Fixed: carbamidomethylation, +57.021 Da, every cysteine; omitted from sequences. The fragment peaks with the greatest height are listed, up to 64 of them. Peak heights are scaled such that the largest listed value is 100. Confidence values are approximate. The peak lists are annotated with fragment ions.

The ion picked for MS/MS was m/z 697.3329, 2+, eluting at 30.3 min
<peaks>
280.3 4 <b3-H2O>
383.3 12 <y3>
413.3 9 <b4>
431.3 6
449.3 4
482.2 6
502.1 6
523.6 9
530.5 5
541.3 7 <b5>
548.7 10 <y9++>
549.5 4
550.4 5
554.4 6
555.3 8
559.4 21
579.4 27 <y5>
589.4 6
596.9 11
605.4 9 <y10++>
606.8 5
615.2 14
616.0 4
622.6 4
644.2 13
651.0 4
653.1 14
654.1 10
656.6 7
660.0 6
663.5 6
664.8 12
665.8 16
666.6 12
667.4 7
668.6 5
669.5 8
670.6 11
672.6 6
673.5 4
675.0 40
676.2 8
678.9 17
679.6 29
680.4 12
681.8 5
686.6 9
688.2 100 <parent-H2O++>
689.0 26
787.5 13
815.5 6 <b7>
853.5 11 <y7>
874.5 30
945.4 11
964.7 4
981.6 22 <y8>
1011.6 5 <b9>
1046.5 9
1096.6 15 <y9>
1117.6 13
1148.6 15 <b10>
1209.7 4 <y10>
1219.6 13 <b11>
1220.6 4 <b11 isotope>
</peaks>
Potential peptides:
1) SPIDQCNPVHAR - high, 99%
Mods: only the fixed ones
Formula: C57H92N20O19S
Theoretical neutral mass: 1392.6568 Da
Bond coverage: 8 of 11
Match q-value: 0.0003
From protein: Protein cornichon homolog 3 (Cnih3, Q6ZWS4)
Position in protein: 40-51

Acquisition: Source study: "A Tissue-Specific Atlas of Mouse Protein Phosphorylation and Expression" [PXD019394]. The sample originates from Mus musculus. The sample: run type: fraction series; material: brain; extract: whole proteome, in-gel tryptic digest; fraction: 12. For digestion, trypsin was used. Mass spectrometer LTQ Orbitrap, fragmentation CID. Fragment tolerance: 0.5 m/z.